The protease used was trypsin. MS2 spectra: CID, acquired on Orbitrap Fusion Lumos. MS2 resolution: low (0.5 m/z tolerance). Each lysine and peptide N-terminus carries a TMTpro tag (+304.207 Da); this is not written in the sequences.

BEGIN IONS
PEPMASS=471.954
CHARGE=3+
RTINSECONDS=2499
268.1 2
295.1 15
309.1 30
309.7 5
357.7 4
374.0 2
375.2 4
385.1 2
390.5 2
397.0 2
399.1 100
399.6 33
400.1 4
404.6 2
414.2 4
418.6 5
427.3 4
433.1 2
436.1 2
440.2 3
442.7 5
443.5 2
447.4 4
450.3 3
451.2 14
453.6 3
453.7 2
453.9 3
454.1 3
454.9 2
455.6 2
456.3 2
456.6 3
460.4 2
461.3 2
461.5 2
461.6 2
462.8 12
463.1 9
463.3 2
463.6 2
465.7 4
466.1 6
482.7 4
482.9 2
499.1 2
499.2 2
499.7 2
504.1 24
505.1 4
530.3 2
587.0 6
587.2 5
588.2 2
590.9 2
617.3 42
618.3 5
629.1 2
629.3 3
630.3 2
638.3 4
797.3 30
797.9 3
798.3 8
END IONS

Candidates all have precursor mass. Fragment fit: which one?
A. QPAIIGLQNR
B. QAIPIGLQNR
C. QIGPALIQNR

Answer: B
A count of matched b and y ions gives 4 for A, 8 for B and 3 for C.

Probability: 0.95
Fragment assignments:
b3+	617.3
y7++	399.6
y7+	797.3
b3++	309.1
b2+	504.1
b3+ iso1	618.3
y5+	587.2
b2+ iso1	505.1
b1+	433.1
y5+ iso1	588.2